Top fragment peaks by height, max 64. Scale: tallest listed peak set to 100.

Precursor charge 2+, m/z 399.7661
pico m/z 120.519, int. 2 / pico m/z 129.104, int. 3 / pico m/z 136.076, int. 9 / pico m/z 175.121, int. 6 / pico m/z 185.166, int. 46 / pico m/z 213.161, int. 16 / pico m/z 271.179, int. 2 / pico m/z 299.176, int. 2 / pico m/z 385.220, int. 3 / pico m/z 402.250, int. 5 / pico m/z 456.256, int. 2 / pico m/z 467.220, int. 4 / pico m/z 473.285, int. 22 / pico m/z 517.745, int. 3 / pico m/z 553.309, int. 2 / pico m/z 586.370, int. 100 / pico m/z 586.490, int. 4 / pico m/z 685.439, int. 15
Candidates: {"LVLANLR": "secure"}
Molecular formula: C36H67N11O9; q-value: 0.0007; Protein: ATP-dependent DNA helicase RecG (DEACI_0849, A0A8S0WHJ0); Order not fixed by the main ion series: N5-L6
Matched peaks: 175.12 y1+, 185.17 a2+, 213.16 b2+, 271.18 y2-NH3+, 385.22 y3-NH3+, 402.25 y3+, 456.26 y4-NH3+, 473.29 y4+, 586.37 y5+, 685.44 y6+

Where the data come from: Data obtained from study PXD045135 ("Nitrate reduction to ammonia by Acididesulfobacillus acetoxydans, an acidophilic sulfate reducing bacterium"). The origin of the sample is Acididesulfobacillus acetoxydans. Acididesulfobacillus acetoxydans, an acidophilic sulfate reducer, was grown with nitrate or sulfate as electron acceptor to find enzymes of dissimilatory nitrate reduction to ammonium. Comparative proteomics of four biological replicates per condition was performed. Experimental condition: strain: DSM 29876; material: cells; medium: anoxic basal medium with glycerol and yeast extract; time: mid-exponential phase; treatment: nitrate as electron acceptor (20 mM nitrate). Proteins were cut into peptides with trypsin. MS/MS on Orbitrap Exploris 480, fragmentation by HCD.